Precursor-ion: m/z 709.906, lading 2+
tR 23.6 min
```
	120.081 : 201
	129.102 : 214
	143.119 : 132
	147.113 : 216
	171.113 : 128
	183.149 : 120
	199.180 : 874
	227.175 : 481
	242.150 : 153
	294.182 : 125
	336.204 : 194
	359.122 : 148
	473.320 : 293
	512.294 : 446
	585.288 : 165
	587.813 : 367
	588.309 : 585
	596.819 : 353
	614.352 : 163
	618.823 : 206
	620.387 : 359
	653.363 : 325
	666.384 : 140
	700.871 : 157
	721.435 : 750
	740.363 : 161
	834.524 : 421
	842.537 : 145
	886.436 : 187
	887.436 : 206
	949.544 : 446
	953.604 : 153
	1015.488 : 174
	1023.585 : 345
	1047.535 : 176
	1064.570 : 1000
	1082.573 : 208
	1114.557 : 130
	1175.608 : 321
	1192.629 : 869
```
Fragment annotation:
ion	m/z
y1 +K	147.113
y4 +GLR	473.320
y5 +F	620.387
y6 +T	721.435
y7 +I	834.524
y8 +D	949.544
y9 +D	1064.570
y10 +Q	1192.629
y10++	596.819
y11++ +L	653.363
b2 +LL	227.175
b5 +QDD	585.288
y1-H2O	129.102
y9-NH3	1047.535
y10-NH3	1175.608
y10-H2O++	587.813
y10-NH3++	588.309
a2	199.180
internal GL-CO	143.119
internal GL	171.113
internal LQ	242.150
internal QDD	359.122
immonium F	120.081
Sequences that fit:
1) LLQDDITFGLRK (99%)
Mods: none | Formula: C64H107N17O19 | Bond coverage: 9 of 11 | Source protein: Protein piccolo (PCLO, Q9Y6V0) | Protein positions: 4236-4247

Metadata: The sample analysed here came from Homo sapiens. Recorded for this sample: run type: fraction series; strain: HEK293; material: cells; fraction: 11. Digested with trypsin. Precursor fragmentation: HCD.